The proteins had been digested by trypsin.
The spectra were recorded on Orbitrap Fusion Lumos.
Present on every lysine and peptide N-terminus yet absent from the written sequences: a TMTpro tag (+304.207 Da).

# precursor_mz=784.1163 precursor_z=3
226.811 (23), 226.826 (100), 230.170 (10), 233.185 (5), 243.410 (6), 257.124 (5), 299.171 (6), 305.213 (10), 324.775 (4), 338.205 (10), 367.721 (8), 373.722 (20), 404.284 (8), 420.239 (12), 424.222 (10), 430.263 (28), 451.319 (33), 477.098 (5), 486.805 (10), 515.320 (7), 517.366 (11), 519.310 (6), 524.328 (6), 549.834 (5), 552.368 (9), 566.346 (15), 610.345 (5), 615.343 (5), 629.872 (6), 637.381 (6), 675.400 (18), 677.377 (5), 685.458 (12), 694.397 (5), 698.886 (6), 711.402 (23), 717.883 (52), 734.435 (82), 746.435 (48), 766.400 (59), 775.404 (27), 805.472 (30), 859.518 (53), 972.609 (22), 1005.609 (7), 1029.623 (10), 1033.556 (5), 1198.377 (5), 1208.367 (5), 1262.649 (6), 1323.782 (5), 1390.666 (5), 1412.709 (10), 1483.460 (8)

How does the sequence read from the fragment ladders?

Given a precursor m/z of 784.1163 and a charge of 3+, the neutral mass equals 2349.327 Da.

Here is the y series, read from the C-terminus and starting from water plus a proton (19.018):
y1 451.319: +432.301 = K(+304.21)
y2 566.346: +115.027 = D
y3 637.381: +71.035 = A
y4 734.435: +97.054 = P
y5 805.472: +71.037 = A
Gap from the last y ion to MH+: 1544.86 = an unread stretch

Start at 1.007 (a proton) and follow the b series from the N-terminus:
b1 420.239: +419.232 = D with the terminal +304.21
b2 519.310: +99.071 = V
b 675.400: +156.090 = a gap that may be R, or G + V (this step gives no order)
b 746.435: +71.035 = A
b 859.518: +113.083 = L/I
b 972.609: +113.091 = L/I
b 1029.623: +57.014 = G

Between the cleavages of b 1029.623 and y 805.472, by the precursor mass: 516.25 = an unread stretch

These singly charged ions give only part of the sequence: DV<gap 156.090>ALLG<gap 516.25>APADK. L stands for leucine or isoleucine, which have the same mass.

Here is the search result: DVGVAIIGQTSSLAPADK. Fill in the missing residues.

Gap 156.090 -> GV (156.090)
Gap 516.25 -> QTSSL (516.254)
Total: 2349.340 Da calculated, 2349.327 Da from the precursor.

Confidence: fairly confident, 90%
Matched peaks:
- 734.435: y4
- 859.518: b6
- 746.435: b5
- 451.319: y1
- 805.472: y5
- 972.609: b7
- 675.400: b4
- 566.346: y2
- 420.239: b1
- 305.213: tag ion
- 1029.623: b8
- 367.721: y4(2+)
- 299.171: internal IGQ
- 519.310: b2
- 637.381: y3